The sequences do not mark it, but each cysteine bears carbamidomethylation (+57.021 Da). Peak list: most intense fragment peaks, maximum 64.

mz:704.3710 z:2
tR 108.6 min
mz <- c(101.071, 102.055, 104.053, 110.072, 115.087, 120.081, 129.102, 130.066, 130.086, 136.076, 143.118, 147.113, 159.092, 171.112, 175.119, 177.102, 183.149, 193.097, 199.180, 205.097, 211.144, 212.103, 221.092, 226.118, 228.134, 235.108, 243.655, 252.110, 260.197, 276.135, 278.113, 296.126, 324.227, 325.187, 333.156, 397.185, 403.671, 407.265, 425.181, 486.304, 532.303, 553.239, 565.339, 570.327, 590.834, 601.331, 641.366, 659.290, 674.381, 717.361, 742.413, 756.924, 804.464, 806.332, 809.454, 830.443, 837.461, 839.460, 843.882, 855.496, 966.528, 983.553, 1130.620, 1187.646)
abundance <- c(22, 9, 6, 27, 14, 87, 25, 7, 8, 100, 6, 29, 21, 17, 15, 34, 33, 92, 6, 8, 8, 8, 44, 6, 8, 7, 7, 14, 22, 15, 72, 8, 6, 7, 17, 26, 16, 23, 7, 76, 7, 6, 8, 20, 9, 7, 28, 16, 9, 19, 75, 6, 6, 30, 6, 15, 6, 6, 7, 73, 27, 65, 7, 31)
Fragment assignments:
- y1, 147.113
- y2, 260.197
- y3, 407.265
- y4, 570.327
- y5, 641.366
- y6, 742.413
- y7, 855.496
- y8, 983.553
- y9, 1130.620
- y10, 1187.646
- b2, 221.092
- b3, 278.113
- b4, 425.181
- b5, 553.239
- y1-H2O, 129.102
- y1-NH3, 130.086
- y8-NH3, 966.528
- a2, 193.097
- a4, 397.185
- internal GF-CO, 177.102
- internal GF, 205.097
- internal AY, 235.108
- internal FQ, 276.135
- internal GFQ, 333.156
- imm. Q, 101.071
- imm. F, 120.081
- imm. Y, 136.076
Possible peptides:
  GYGFQITAYFLK (0.99)
Chemical formula: C70H98N14O17
Calculated monoisotopic mass: 1406.7234 Da
Error: +2.8 ppm
Protein: Protein SLX4IP (SLX4IP, Q5VYV7)
Protein positions: 80-91
Organism: Homo sapiens

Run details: The sample analysed here came from Homo sapiens. Cleaved with trypsin. Fragmentation type: HCD.